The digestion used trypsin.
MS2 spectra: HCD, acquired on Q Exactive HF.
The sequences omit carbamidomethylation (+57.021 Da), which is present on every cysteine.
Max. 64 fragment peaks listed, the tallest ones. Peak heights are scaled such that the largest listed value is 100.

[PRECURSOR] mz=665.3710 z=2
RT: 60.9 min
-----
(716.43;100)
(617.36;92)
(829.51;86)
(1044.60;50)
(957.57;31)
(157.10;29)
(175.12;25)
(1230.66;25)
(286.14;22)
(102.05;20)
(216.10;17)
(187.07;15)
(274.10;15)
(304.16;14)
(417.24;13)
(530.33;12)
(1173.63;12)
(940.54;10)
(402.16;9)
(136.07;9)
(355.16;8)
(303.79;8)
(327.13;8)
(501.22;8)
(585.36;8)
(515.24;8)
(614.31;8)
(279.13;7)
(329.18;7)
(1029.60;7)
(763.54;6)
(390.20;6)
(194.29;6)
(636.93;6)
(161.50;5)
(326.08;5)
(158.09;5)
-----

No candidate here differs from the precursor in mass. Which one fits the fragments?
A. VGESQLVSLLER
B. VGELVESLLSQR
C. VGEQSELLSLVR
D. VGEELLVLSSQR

A; VGESQLVSLLER. Matched b and y ions by option: 15 for A, 7 for B, 8 for C and 7 for D.

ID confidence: near certain
Fragment annotation:
  102.05 imm E
  157.10 b2
  158.09 y1-NH3
  175.12 y1
  187.07 int GE
  216.10 int SQ
  274.10 int GES
  286.14 b3
  304.16 y2
  329.18 int SQL
  355.16 b4-H2O
  402.16 int GESQ
  417.24 y3
  501.22 b5
  530.33 y4
  614.31 b6
  617.36 y5
  716.43 y6
  829.51 y7
  940.54 y8-NH3
  957.57 y8
  1044.60 y9
  1173.63 y10
  1230.66 y11